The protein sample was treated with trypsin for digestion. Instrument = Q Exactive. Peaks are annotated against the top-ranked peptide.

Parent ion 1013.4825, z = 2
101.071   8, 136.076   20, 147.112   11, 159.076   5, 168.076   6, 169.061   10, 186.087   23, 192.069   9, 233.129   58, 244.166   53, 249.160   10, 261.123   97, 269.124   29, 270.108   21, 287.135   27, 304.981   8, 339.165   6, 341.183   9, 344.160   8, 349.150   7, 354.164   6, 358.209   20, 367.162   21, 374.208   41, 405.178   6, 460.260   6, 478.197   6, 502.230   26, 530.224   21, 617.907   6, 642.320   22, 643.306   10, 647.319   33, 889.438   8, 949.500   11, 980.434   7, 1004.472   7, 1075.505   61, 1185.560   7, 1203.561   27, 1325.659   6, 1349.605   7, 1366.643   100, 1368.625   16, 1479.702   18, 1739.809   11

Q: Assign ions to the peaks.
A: 101.071 (a1) | 136.076 (Y immonium) | 147.112 (y1) | 159.076 (int. GT) | 168.076 (b2-H2O) | 169.061 (b2-NH3) | 186.087 (b2) | 233.129 (int. PY-CO) | 244.166 (y2) | 261.123 (int. PY) | 269.124 (b3-H2O) | 270.108 (b3-NH3) | 287.135 (b3) | 341.183 (y3-NH3) | 349.150 (int. YQG) | 358.209 (y3) | 367.162 (b4-NH3) | 374.208 (int. PYI) | 530.224 (b5-NH3) | 642.320 (b6-H2O) | 643.306 (b6-NH3) | 647.319 (y6) | 889.438 (y8) | 1004.472 (p-H2O(2+)) | 1075.505 (y10) | 1185.560 (y11-H2O) | 1203.561 (y11) | 1349.605 (y12-NH3) | 1366.643 (y12) | 1479.702 (y13) | 1739.809 (y15)

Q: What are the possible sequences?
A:
- QGTPYIYQGEELGMTNPK, probability 0.99

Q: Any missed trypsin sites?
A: Count: 0.

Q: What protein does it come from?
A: Trehalose-6-phosphate hydrolase (treA, P39795), residues 359 to 376.

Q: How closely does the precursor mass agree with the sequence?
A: The error is -0.4 ppm, given a calculated m/z of 1013.4829.

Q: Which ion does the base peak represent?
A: mz=1366.643; ion=y12; description=the last 12 residues (YQGEELGMTNPK), charge 1+